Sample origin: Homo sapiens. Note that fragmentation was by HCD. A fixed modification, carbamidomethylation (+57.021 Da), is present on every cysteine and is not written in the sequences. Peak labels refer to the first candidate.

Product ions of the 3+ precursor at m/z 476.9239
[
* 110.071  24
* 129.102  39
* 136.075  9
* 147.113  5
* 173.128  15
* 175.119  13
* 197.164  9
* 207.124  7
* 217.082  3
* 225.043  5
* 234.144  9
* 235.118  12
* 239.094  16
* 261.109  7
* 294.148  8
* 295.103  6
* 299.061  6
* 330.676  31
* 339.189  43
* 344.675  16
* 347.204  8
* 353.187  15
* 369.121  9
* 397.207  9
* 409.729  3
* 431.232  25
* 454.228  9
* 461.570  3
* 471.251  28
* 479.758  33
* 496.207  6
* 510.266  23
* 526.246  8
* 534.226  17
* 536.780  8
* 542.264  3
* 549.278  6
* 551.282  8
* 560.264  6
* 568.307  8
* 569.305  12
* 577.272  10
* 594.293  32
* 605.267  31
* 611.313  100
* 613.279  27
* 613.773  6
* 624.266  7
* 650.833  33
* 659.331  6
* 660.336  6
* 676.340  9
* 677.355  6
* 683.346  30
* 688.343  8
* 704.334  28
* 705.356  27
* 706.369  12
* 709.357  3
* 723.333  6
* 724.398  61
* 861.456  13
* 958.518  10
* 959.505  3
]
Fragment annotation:
m/z 110.07: Imm-H
m/z 136.08: Imm-Y
m/z 175.12: y1
m/z 207.12: int. PH-CO
m/z 235.12: int. PH
m/z 344.68: b6-NH3(2+)
m/z 347.20: y3
m/z 353.19: b6(2+)
m/z 409.73: b7(2+)
m/z 431.23: y7(2+)
m/z 454.23: b4-NH3
m/z 471.25: b4
m/z 479.76: y8(2+)
m/z 510.27: y4
m/z 536.78: y9(2+)
m/z 551.28: b5-NH3
m/z 568.31: b5
m/z 594.29: y10(2+)
m/z 611.31: y5
m/z 650.83: y11(2+)
m/z 688.34: b6-NH3
m/z 724.40: y6
m/z 861.46: y7
m/z 958.52: y8
Shortlist:
  KIDNPHITYTAR - almost certain
PTMs: none
Chemical formula: C63H101N19O19
Explained intensity: 50%
Observed mass: 1427.750 Da
Stretches of unproven order: T10-A11